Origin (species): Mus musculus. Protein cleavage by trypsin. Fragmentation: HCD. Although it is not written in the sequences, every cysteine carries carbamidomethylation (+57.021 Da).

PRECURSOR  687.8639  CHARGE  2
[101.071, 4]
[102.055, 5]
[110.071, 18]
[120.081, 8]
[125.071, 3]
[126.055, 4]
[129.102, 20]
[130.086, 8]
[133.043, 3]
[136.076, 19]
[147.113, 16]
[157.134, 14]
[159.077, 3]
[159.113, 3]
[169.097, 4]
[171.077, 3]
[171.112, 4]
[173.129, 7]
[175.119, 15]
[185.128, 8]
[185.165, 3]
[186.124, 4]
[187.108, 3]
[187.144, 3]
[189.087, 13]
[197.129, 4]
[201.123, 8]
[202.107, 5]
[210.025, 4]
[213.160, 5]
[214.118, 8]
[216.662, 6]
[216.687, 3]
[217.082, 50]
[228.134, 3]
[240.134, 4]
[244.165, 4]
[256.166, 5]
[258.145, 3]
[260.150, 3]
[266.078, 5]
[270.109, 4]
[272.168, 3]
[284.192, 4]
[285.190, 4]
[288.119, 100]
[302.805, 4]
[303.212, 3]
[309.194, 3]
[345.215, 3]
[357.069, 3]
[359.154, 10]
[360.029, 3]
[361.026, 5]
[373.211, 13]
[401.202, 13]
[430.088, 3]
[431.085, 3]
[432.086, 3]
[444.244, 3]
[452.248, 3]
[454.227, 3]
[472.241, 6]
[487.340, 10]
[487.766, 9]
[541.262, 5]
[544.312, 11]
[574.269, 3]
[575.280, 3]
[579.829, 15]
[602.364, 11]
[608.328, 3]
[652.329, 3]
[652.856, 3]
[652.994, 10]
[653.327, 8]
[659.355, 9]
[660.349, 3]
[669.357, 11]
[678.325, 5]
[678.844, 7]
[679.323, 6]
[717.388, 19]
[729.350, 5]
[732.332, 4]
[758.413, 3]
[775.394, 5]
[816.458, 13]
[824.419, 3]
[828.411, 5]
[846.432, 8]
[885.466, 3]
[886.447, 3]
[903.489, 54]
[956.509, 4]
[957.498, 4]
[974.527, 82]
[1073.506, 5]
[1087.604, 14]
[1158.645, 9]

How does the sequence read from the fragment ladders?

Precursor m/z = 687.8639, charge = 2+, neutral mass = 1373.713 Da.

y ladder, read from the C-terminal end, beginning with water plus a proton (19.018):
y1 147.113: +128.095 = K
y2 303.212: +156.099 = R
y4 487.340: +184.128 = a gap, perhaps A + L/I
y5 602.364: +115.024 = D
y6 717.388: +115.024 = D
y7 816.458: +99.070 = V
y8 903.489: +87.031 = S
y9 974.527: +71.038 = A
y10 1087.604: +113.077 = L/I
y11 1158.645: +71.041 = A
End of the y ladder to MH+: 216.08 = a gap, perhaps D + T, or E + S

b ladder as read from the N-terminus, with a proton (1.007) as the base:
b2 217.082: +216.075 = a gap, perhaps D + T, or E + S
b3 288.119: +71.037 = A
b4 401.202: +113.083 = L/I
b5 472.241: +71.039 = A

Result: <gap 216.075>ALASVDD<gap 184.128>RK, incomplete where a mass is shown. Any L could be I.

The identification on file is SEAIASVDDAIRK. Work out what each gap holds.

216.075 Da is SE, whose residues add up to 216.075.
184.128 Da is AI, whose residues add up to 184.121.
Whole peptide: calculated 1373.715 Da, measured 1373.713.

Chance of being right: 0.99
Labelled peaks: imm(E) 102.06; y1-H2O 129.10; y1-NH3 130.09; y1 147.11; internal AI-CO 157.13; internal AS 159.08; internal SV-CO 159.11; internal SV-H2O 169.10; internal AI 185.13; internal SV 187.11; a2 189.09; b2 217.08; internal ASV-H2O 240.13; internal AIA 256.17; internal ASV 258.15; b3-H2O 270.11; b3 288.12; y2 303.21; a4 373.21; b4 401.20; a5 444.24; y8^2+ 452.25; b5-H2O 454.23; b5 472.24; y4 487.34; y9^2+ 487.77; b6-H2O 541.26; y10^2+ 544.31; y11^2+ 579.83; y5 602.36; y6 717.39; y7 816.46; y8 903.49; y9-H2O 956.51; y9-NH3 957.50; y9 974.53; y10 1087.60; y11 1158.65